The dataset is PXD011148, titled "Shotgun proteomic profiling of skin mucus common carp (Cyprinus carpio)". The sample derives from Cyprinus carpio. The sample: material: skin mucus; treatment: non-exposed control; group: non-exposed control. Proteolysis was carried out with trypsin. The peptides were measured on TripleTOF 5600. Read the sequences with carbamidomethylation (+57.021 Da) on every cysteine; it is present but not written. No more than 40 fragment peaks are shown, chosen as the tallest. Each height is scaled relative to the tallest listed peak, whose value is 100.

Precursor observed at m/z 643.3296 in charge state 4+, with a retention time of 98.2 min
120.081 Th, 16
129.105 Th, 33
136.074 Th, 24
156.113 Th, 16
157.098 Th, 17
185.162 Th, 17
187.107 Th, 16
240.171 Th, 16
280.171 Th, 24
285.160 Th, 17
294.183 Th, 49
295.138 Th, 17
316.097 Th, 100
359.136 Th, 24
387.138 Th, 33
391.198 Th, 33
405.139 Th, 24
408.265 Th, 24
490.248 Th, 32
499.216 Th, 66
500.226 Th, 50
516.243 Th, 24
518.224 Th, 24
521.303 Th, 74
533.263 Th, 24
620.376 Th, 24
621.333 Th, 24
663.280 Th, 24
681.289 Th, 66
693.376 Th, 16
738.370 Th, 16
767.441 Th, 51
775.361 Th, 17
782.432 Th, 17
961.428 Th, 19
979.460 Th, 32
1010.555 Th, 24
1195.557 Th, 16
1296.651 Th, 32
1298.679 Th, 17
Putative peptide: EGM[Oxidation]ALYLQGVVPTNADQFVINFK
Probability: 90%
Mods: oxidation on M3
Monoisotopic mass: 2569.2887 Da
Share of listed intensity explained: 59%
Bond coverage: 9 of 22
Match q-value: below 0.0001
Source protein: Uncharacterized protein lgals4 isoform X3 (lgals4, A0A9R0BDJ3)
Position in protein: 735-757
Species: Cyprinus carpio
Precursor neutral mass: 2569.289 Da
Order not fixed by the main ion series: E1-A4, L7-G9, V10-P12, T13-Q17, I20-N21, F22-K23
Ion assignments:
F immonium: 120.08
Y immonium: 136.07
int. GV: 157.10
y2: 294.18
b3-H2O: 316.10
b4-H2O: 387.14
y3-NH3: 391.20
b4: 405.14
b5-H2O: 500.23
b5: 518.22
y4: 521.30
y5: 620.38
b6-H2O: 663.28
b6: 681.29
y13-NH3++: 738.37
y6: 767.44
b9-H2O: 961.43
b9: 979.46
y11: 1296.65